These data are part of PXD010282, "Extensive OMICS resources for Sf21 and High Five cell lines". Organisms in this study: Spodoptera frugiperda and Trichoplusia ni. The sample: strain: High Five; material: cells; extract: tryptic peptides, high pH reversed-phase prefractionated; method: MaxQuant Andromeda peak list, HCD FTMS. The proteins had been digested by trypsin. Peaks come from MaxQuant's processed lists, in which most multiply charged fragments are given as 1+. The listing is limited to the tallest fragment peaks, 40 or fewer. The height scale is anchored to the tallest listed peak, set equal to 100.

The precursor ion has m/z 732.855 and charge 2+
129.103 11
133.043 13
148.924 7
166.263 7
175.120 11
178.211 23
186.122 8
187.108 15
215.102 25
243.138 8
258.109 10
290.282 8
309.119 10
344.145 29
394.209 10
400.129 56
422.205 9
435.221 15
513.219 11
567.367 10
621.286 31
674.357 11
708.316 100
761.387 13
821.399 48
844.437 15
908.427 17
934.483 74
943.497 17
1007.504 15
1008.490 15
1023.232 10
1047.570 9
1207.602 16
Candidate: EQC(+57.02)ILISGESGSGK (confident)
Explained intensity: 60%; Backbone bonds with an ion: 7 of 13; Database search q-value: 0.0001; Neutral mass: 1463.695 Da
Fragment matches:
ion	m/z
y1-H2O	129.103
C(cam) immonium	133.043
y2-NH3	187.108
b2	258.109
b3-H2O	400.129
y5	435.221
b4-H2O	513.219
y7	621.286
y8	708.316
y9	821.399
y10	934.483
y11	1047.570
y12	1207.602